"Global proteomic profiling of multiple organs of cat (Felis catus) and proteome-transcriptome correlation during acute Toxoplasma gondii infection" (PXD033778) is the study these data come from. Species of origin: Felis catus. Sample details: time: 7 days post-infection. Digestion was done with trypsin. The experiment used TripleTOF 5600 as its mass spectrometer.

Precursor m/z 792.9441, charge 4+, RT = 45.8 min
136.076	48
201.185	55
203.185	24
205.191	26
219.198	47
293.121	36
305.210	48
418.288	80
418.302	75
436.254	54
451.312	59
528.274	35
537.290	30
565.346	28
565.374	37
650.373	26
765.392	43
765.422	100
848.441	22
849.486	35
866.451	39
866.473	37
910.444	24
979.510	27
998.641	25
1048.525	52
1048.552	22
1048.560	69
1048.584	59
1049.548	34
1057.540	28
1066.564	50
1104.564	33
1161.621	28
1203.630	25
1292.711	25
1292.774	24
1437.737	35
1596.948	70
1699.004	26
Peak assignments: 451.312 y1+ | 998.641 y3+ | 1596.948 y9+ | 849.486 y10++ | 436.254 b1+ | 537.290 b2+ | 650.373 b3+ | 765.422 b4+ | 866.451 b5+ | 1066.564 b7+ | 848.441 b5-H2O+ | 1048.560 b7-H2O+ | 1161.621 b8-H2O+ | 136.076 imm Y | 305.210 cleaved tag
Likeliest peptide: [iTRAQ8plex]-MTLDTLSIYETPSMGLLDK[iTRAQ8plex]K[iTRAQ8plex] - 90%
Formula: C120[13C]21H238N31[15N]3O42S2
Calculated mass: 3167.7590 Da
Mass error: -3.7 ppm
Cleavages seen: 10 of 19
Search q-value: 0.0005
Protein match: Eukaryotic translation initiation factor 3 subunit B (EIF3B, A0ABI7W587)
Residues the ladder does not order: L6-S7, I8-E10, P12-L17, D18-K19